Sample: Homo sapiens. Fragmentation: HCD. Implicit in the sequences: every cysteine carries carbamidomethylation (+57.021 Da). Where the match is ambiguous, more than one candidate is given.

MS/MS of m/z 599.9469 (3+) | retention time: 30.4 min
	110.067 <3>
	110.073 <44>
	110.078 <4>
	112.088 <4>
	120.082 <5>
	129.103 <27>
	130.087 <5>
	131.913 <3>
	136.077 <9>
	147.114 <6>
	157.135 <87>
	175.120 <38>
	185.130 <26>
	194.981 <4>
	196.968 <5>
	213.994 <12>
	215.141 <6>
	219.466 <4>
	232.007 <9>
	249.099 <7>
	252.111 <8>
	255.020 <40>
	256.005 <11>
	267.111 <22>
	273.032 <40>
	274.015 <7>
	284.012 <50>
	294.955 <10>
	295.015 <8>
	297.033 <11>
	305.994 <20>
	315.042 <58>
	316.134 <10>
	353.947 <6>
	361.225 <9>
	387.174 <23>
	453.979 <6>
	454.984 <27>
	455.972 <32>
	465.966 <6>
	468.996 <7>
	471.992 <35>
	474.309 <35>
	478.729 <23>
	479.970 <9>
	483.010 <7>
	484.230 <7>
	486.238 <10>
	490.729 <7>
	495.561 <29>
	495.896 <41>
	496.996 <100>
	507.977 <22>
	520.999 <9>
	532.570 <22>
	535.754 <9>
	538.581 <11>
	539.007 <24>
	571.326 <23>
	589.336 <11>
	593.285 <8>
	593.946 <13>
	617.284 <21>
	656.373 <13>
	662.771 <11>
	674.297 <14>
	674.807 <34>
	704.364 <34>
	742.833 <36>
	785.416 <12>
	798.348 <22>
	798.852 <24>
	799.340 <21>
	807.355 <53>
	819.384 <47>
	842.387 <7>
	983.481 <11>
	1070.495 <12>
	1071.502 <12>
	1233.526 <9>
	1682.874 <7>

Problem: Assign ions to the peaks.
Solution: 175.120: y1 +R, 361.225: y3 +SV, 474.309: y4 +L, 589.336: y5 +D, 704.364: y6 +D, 819.384: y7 +D, 478.729: y8²⁺ +H, 1070.495: y10 +GG, 535.754: y10²⁺, 617.284: y11²⁺ +Y, 674.297: y12²⁺ +N, 742.833: y13²⁺ +H, 495.561: y13³⁺, 807.355: y14²⁺ +E, 185.130: b2 +AI, 842.387: b8, 662.771: b12²⁺, 571.326: y5-H2O, 798.348: y14-H2O²⁺, 798.852: y14-NH3²⁺, 157.135: a2, 593.946: precursor-H2O³⁺, 252.111: int GGH, 110.073: Imm-H, 112.088: Imm-R-NH3, 136.077: Imm-Y, 495.896: y13³⁺ 13C, 1071.502: y10 13C

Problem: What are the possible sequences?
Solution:
- AIEHNYGGHDDDLSVR 0.99